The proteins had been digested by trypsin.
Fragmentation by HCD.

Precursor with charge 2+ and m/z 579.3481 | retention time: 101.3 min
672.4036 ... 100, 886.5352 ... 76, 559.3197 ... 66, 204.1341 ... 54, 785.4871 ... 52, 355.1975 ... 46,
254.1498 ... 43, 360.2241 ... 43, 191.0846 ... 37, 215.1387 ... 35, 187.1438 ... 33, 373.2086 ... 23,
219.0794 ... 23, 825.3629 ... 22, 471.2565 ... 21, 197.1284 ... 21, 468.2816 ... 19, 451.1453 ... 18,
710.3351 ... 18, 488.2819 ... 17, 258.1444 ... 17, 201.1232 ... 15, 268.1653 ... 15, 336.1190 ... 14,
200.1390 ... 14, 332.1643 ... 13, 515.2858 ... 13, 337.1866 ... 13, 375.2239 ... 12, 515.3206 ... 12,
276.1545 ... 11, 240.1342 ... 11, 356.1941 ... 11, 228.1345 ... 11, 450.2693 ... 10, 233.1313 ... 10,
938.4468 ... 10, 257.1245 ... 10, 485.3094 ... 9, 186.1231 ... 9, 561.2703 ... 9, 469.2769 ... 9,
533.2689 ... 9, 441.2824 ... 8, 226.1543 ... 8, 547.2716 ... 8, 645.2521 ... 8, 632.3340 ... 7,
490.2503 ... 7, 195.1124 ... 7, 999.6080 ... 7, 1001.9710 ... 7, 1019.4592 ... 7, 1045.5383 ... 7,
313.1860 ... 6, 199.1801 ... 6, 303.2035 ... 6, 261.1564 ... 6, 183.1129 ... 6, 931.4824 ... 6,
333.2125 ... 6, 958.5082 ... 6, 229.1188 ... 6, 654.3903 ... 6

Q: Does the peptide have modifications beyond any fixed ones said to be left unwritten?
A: No, there is none to report.

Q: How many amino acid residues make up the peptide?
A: The peptide is 12 residues long.

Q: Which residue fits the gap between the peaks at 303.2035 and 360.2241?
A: For a gap of 57.0206, the match is glycine (G), with residue mass 57.0215.

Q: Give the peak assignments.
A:
  186.1231 y2-H2O
  187.1438 TI-CO internal
  197.1284 TI-H2O internal
  204.1341 y2
  215.1387 TI internal
  254.1498 b3-H2O
  257.1245 AQG internal
  303.2035 y3
  313.1860 IAQ internal
  355.1975 b4-H2O
  356.1941 AQGV internal
  360.2241 y4
  373.2086 b4
  468.2816 b5-H2O
  471.2565 y5-NH3
  488.2819 y5
  559.3197 y6
  672.4036 y7
  785.4871 y8
  886.5352 y9

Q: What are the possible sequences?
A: GTITIIAQGVGK
Match probability: 99%
Next best: -

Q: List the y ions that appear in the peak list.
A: y2, y3, y4, y5, y6, y7, y8 and y9.